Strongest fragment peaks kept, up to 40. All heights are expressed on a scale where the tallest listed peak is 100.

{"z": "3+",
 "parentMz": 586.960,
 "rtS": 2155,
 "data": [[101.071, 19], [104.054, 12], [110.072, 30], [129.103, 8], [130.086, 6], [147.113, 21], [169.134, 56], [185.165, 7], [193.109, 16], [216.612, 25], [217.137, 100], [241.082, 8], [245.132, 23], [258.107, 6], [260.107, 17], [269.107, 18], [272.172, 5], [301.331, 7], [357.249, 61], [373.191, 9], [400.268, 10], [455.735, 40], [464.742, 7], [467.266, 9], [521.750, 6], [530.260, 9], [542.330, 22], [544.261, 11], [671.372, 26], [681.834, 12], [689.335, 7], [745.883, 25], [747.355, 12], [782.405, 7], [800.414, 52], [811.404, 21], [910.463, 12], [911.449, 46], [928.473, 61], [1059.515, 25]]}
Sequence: HMLAEEDFTREPRK 0.90
PTMs: none
Calculated mass: 1757.8519 Da
Matched intensity: 19%
Backbone bonds with an ion: 6 of 13
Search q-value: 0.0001
Source protein: Disks large homolog 3 (Dlg3, P70175)
Protein positions: 391-404
Matched peaks:
147.113,y1
400.268,y3
467.266,y7^2
689.335,y11^2
745.883,y12^2
811.404,y13^2
269.107,b2
129.103,y1-H2O
130.086,y1-NH3
104.054,imm. M
110.072,imm. H
Probably mixed in: IMQEEGQPLK/2 at m/z 586.80, with b2 245.132, y3 357.249, b3 373.191, y5 542.330, y6 671.372, y7 800.414, y8 928.473, y9 1059.515

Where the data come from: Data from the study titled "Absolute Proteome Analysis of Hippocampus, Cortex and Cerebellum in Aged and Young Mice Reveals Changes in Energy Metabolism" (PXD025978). Sample origin: Mus musculus. The sample was digested using trypsin. Tandem mass spectra were obtained on Q Exactive HF by means of HCD fragmentation.